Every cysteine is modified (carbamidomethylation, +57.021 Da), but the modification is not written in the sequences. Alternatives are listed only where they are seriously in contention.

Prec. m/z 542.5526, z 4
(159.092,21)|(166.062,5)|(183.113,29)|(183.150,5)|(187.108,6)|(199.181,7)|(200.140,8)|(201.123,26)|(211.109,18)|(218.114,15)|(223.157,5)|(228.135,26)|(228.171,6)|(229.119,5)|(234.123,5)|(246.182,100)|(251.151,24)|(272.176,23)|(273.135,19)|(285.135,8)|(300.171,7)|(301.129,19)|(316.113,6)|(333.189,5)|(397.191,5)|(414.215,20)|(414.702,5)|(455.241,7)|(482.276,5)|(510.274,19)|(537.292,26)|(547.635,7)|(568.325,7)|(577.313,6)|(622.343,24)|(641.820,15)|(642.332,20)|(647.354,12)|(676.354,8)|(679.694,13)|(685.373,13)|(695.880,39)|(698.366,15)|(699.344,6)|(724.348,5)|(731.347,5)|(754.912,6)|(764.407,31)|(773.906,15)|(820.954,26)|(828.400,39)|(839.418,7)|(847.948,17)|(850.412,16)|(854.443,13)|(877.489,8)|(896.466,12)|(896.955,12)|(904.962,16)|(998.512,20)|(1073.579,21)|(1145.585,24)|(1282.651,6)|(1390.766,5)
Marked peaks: y(2) 246.182, y(12)++ 695.880, y(13)++ 764.407, y(9)++ 537.292, b(2) 228.135, y(14)++ 820.954, int. LH 251.151, y(11)++ 622.343, int. WI-CO 272.176, imm W 159.092, y(9) 1073.579, b(3) 414.215, int. NW 301.129, int. NW-CO 273.135, b(4)-NH3 510.274, b(2)-NH3 211.109, y(17)+++ 685.373, y(16)+++ 647.354, int. HF 285.135, y(15)++ 877.489, a(2) 200.140, y(14)+++ 547.635, int. LHFG 455.241, int. WI 300.171, y(2)-H2O 228.171, int. LH-CO 223.157, int. PRYQAD 731.347, b(12)+++ 482.276, b(3)-NH3 397.191, y(12) 1390.766
Assignment: LNWILHFGLPPRYQADVK
Assignment confidence: 0.99
Calculated mass: 2166.1738 Da | Precursor error: +3.4 ppm | Matched intensity: 57% | Backbone bonds with an ion: 10 of 17 | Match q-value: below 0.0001 | Order not shown by the fragments: G8-L9, P10-R12, Y13-D16, V17-K18

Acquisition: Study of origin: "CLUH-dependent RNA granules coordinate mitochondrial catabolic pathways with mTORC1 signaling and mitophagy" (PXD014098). This sample is of Mus musculus origin. Proteolysis: trypsin. The mass spectrometer used was Q Exactive, with HCD as the fragmentation method.